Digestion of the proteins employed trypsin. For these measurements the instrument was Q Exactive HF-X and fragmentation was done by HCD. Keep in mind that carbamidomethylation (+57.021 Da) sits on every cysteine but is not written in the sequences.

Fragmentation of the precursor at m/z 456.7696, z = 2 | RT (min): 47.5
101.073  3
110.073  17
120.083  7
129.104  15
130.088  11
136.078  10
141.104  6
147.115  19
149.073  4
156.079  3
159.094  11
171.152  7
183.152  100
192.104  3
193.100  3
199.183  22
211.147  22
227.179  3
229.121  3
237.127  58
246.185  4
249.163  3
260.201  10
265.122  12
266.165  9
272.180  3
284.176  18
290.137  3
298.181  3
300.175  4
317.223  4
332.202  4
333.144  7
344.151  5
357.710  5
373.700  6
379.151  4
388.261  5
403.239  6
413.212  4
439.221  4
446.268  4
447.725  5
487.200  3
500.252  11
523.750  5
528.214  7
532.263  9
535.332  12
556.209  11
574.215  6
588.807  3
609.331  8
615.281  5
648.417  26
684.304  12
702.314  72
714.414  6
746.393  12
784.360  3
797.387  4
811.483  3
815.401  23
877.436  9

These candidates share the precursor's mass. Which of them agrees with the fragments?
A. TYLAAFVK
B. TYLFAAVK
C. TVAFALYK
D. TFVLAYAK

B

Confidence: 99%
Assignments: 120.083 is imm F | 129.104 is y_1-18 | 130.088 is y_1-17 | 136.078 is imm Y | 147.115 is y_1 | 237.127 is a_2 | 246.185 is y_2 | 265.122 is b_2 | 317.223 is y_3 | 332.202 is int LFA | 388.261 is y_4 | 403.239 is int LFAA | 535.332 is y_5 | 648.417 is y_6 | 811.483 is y_7